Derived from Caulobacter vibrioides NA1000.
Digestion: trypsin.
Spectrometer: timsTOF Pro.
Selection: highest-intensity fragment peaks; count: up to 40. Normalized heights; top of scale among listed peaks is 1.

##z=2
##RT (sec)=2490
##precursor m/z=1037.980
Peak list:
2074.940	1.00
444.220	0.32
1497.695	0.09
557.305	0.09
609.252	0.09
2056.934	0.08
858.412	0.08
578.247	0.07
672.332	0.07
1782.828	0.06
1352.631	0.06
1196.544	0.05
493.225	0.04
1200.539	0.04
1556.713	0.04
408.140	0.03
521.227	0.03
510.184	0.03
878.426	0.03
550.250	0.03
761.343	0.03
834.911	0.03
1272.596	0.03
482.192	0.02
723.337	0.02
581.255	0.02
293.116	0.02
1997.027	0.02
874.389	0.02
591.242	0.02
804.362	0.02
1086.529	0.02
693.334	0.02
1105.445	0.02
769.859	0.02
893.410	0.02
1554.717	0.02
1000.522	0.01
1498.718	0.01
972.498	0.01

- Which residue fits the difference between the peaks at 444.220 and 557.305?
  The gap equals 113.085 and corresponds to leucine or isoleucine (L/I), which has a residue mass of 113.084.

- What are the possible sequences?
  YEDLGPQADDLWDLPDGR
Estimated confidence: 90%
Also possible: none

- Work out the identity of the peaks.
  444.22: y4
557.31: y5
672.33: y6
858.41: y7
1086.53: y9
1272.60: y11
1497.70: y13
1554.72: y14
1782.83: y16
293.12: b2
408.14: b3
521.23: b4
578.25: b5
874.39: b8
550.25: a5
2074.94: prec
Likely co-fragmented peptide: SSDGYVIGVGANFDVSEAMR, 2+, precursor 1037.48. Ions: b5 510.18, b6 609.25, b9 878.43, y11 1196.54, y13 1352.63